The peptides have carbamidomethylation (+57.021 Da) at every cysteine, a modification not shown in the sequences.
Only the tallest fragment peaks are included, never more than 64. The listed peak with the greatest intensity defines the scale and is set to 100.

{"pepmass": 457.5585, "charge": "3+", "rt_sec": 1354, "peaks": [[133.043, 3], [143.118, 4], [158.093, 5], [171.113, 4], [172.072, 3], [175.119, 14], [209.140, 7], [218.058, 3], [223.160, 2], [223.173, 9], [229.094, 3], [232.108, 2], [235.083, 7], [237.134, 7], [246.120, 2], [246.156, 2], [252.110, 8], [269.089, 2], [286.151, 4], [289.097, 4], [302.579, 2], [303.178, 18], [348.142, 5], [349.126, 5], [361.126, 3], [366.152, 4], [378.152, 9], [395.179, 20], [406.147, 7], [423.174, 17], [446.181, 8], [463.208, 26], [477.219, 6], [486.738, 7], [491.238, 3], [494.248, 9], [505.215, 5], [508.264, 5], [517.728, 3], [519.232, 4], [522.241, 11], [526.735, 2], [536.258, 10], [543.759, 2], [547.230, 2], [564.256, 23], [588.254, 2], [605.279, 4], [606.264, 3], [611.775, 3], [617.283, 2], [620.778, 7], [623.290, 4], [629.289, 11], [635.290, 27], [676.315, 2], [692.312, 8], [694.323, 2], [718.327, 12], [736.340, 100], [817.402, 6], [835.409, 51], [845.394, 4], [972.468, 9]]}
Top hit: LGNNHVTATCGAR (confidence 99%)
Modifications: only the fixed ones | Chemical formula: C54H91N21O19S | Share of listed intensity explained: 75% | Backbone bonds with an ion: 12 of 12 | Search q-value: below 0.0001 | Protein: Enoyl reductase (ER) domain-containing protein (KK1_022433, A0A151TP14) | Position in protein: 179-191
Labelled peaks: y1 175.119; y2 246.156; y3 303.178; y4 463.208; y4++ 232.108; y5 564.256; y6 635.290; y7 736.340; y8 835.409; y9 972.468; y9++ 486.738; y10++ 543.759; y12++ 629.289; b2 171.113; b5 536.258; y1-NH3 158.093; y3-NH3 286.151; y4-NH3 446.181; y5-NH3 547.230; y6-H2O 617.283; y7-H2O 718.327; y8-H2O 817.402; y12-NH3++ 620.778; b5-NH3 519.232; a2 143.118; a5 508.264; internal GN 172.072; internal HV-CO 209.140; internal CG 218.058; internal NN 229.094; internal HV 237.134; internal NH 252.110; internal CGA 289.097; internal NNH 366.152; internal GNNH 423.174; immonium C(cam) 133.043

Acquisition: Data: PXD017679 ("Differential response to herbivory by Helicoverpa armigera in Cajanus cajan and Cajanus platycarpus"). The origin of the sample is Cajanus cajan. Sample details: material: leaf. Proteins were cut into peptides with trypsin. The experiment used Q Exactive HF as its mass spectrometer.